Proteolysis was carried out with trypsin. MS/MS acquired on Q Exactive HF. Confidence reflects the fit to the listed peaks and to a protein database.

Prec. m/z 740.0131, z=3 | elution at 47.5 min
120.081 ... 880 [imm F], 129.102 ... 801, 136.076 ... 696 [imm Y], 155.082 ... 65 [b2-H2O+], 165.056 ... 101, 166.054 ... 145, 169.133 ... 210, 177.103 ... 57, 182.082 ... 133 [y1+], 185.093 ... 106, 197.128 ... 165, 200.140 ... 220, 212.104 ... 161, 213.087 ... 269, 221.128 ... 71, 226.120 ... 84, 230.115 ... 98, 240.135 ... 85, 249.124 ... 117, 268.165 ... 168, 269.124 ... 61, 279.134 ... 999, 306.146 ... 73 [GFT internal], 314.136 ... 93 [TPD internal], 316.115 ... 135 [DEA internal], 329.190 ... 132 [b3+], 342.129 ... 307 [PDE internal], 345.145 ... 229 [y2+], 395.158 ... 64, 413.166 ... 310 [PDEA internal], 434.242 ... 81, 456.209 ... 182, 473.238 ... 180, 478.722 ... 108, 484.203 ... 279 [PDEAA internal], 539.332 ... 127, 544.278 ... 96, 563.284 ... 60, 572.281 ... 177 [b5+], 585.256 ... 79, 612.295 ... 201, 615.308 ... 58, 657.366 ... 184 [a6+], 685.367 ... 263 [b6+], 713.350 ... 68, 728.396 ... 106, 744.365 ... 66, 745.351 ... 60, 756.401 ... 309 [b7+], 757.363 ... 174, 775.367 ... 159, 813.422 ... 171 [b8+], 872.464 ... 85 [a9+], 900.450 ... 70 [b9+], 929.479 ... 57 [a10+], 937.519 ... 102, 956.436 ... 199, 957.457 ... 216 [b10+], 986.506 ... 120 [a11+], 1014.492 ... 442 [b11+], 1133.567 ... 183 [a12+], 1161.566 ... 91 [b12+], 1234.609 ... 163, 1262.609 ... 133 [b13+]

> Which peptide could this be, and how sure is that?
TARENLAGSGGFTPDEAAQYY
Certainty: 90%